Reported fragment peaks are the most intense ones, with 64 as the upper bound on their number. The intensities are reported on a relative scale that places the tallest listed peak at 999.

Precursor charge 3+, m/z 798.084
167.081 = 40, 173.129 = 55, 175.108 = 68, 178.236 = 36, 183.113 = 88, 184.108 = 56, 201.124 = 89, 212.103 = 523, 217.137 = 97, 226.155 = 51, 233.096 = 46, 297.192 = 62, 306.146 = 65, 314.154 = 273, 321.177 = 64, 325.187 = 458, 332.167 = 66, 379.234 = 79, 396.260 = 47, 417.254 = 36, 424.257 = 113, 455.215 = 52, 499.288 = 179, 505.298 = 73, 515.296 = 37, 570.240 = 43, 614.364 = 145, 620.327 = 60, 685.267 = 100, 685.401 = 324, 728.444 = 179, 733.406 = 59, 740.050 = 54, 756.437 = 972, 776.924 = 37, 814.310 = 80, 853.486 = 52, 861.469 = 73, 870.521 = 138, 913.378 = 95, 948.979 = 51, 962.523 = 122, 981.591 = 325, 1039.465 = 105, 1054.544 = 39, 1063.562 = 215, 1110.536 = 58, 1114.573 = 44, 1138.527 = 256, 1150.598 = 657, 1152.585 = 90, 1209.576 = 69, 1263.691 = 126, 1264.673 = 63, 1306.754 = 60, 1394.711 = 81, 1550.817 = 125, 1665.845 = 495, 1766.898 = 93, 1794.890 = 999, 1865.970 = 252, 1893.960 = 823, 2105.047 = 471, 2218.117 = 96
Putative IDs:
1) RLASSVAAPKPLDEDDEVPNLVG (almost certain)
PTMs: none; Calculated mass: 2391.2282 Da; Explained intensity: 72%; Cleavages seen: 13 of 22; Specificity: one end was not made by the enzyme
Assignments:
b17	1794.890
b8	756.437
b18	1893.960
b22-NH3++	1150.598
int. PN	212.103
b16	1665.845
b20	2105.047
int. PNL	325.187
b10	981.591
b7	685.401
a18	1865.970
a8	728.444
y5	499.288
b6	614.364
b15	1550.817
int. VPNL	424.257
int. PLDEDD	685.267
b21	2218.117
a17	1766.898
y2	175.108
int. APK	297.192
b13	1306.754
int. PN-CO	184.108
int. PLDE	455.215
b9	853.486
int. PK	226.155
int. PLDED	570.240
b5	515.296

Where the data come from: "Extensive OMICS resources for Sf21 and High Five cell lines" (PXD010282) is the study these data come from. Species listed for the study: Spodoptera frugiperda and Trichoplusia ni. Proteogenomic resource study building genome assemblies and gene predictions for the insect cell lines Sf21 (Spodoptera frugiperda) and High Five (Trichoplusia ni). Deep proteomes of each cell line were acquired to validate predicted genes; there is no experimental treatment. Sample details: strain: High Five; material: cells; extract: tryptic peptides, high pH reversed-phase prefractionated; method: MaxQuant Andromeda peak list, HCD FTMS. Protein cleavage by trypsin. Peaks come from MaxQuant's processed lists, in which most multiply charged fragments are given as 1+.